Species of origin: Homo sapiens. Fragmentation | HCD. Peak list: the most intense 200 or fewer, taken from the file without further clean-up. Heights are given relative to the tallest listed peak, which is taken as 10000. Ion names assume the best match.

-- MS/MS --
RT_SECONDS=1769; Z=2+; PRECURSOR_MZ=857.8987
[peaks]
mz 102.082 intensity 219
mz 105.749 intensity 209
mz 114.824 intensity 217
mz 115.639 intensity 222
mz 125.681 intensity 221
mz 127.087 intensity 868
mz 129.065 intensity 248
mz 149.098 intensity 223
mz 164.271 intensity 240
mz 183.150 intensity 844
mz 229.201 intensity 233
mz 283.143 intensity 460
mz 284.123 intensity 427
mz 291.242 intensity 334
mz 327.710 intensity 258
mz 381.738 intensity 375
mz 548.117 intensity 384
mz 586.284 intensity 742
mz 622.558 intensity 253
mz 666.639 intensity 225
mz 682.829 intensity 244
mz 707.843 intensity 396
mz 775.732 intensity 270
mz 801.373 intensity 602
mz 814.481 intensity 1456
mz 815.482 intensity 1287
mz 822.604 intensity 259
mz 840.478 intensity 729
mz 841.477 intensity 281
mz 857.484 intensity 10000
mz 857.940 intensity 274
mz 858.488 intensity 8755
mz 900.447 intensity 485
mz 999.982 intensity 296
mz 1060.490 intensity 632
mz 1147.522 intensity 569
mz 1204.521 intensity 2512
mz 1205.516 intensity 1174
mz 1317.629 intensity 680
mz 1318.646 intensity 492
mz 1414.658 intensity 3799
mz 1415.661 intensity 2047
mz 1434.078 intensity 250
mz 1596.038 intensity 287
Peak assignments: 586.284 -> y5; 801.373 -> y7; 900.447 -> y8; 1060.490 -> y9; 1147.522 -> y10; 1204.521 -> y11; 1317.629 -> y12; 1414.658 -> y13; 707.843 -> y13²⁺; 283.143 -> b2-H2O; 284.123 -> b2-NH3; 1205.516 -> y11+i; 1415.661 -> y13+i
Proposed sequence: (carb)-EKPIGSC(cam)VTNPC(cam)GPR
How sure: 0.90
Modifications: carbamylation on the N-terminus, carbamidomethylation on C7 and carbamidomethylation on C12 | Calculated mass: 1713.7927 Da | Error: -5.7 ppm | Backbone bonds with an ion: 8 of 14 | Protein's organism: Homo sapiens | Observed mass: 1713.783 Da | Residues whose order the peaks leave open: E1-K2, T9-N10, P11-R15